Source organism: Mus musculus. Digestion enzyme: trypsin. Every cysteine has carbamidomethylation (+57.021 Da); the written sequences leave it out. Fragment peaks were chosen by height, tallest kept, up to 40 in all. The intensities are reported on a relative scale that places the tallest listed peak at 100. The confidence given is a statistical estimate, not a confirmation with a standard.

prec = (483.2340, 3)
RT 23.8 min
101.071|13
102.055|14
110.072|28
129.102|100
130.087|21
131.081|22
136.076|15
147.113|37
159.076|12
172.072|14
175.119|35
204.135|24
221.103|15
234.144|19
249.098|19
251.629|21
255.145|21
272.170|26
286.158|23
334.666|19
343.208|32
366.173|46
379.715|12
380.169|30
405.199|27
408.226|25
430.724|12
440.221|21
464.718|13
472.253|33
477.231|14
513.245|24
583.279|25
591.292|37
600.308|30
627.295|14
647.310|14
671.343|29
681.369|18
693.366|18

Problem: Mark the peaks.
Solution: y1 +R at 175.119; y2 +P at 272.170; y3 +A at 343.208; y4 +E at 472.253; y5 +Q at 600.308; y6 +A at 671.343; y8++ +PC at 464.718; y9++ +P at 513.245; y10++ +R at 591.292; y11+++ +H at 440.221; y2-NH3 at 255.145; y5-NH3 at 583.279; b2-H2O at 249.098; b3-H2O at 405.199; b4-H2O++ at 251.629; b6-H2O++ at 380.169; a1 at 102.055; parent-H2O+++ at 477.231; Q immonium at 101.071; H immonium at 110.072

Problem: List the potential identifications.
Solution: EHRPPCAQEAPR
Estimated confidence: high